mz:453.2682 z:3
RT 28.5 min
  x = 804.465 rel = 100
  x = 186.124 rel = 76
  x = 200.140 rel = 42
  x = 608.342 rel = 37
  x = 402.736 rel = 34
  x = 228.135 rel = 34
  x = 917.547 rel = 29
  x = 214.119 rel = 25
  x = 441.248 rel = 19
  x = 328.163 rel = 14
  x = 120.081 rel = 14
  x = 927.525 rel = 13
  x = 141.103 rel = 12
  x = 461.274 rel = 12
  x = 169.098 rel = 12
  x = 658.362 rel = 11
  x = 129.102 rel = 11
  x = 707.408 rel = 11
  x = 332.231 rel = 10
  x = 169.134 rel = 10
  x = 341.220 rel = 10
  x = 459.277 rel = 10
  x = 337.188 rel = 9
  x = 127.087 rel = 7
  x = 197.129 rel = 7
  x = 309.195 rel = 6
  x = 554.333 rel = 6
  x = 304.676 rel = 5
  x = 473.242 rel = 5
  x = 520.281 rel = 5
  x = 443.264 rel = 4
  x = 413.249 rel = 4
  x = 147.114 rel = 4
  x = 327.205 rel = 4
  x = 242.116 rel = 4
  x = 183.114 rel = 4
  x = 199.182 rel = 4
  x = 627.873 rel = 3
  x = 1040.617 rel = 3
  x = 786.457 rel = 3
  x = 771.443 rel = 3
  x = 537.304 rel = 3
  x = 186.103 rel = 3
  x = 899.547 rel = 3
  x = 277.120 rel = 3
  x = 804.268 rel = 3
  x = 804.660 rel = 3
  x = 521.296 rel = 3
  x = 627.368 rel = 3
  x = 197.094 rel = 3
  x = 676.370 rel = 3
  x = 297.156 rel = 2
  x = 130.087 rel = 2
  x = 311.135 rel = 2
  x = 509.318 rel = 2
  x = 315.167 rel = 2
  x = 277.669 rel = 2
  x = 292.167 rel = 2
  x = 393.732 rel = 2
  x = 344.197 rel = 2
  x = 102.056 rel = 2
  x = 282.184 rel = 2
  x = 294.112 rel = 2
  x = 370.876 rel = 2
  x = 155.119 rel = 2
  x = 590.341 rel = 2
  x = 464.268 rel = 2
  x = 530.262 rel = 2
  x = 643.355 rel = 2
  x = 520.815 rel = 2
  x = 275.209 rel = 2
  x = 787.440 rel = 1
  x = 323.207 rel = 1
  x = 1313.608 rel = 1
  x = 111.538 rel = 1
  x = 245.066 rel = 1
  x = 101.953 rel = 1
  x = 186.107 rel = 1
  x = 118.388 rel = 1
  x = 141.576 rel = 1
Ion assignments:
102.056: E immonium
120.081: F immonium
129.102: y1-18
130.087: y1-17
147.114: y1
169.134: int. PV-28
186.124: a2
197.094: b2-17
197.129: int. PV
200.140: int. NI-28
214.119: b2
228.135: int. NI
275.209: y2
277.120: int. FE
297.156: int. EGK-18
304.676: y5^2+
311.135: b3-17
315.167: int. EGK
327.205: int. VNI
328.163: b3
332.231: y3
341.220: int. NIL
344.197: int. PVF
393.732: y7-18^2+
402.736: y7^2+
413.249: a4
441.248: b4
443.264: y4-18
459.277: y8^2+
461.274: y4
473.242: int. PVFE
530.262: int. PVFEG
537.304: b5-17
554.333: b5
608.342: y5
658.362: int. PVFEGK
707.408: y6
786.457: y7-18
787.440: y7-17
804.465: y7
899.547: y8-18
917.547: y8
Best candidate: NVNILPVFEGKK
Certainty: firm, 99%
Alternative assignments: n/a
Elemental formula: C63H104N16O17
Mass error: +4.6 ppm
Explained intensity: 81%
Bond coverage: 10 of 11
Observed mass: 1356.783 Da

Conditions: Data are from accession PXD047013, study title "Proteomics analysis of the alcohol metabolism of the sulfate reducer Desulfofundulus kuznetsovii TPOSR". The analysed material came from Desulfofundulus sp. TPOSR. The sample: strain: TPOSR (DSM 110707); genome: GCF_011393055.1; material: cells; treatment: lactate (20 mM) as electron donor; time: mid-exponential phase. Peptides were produced with trypsin as the protease. Acquisition details: instrument Orbitrap Exploris 480, fragmentation HCD.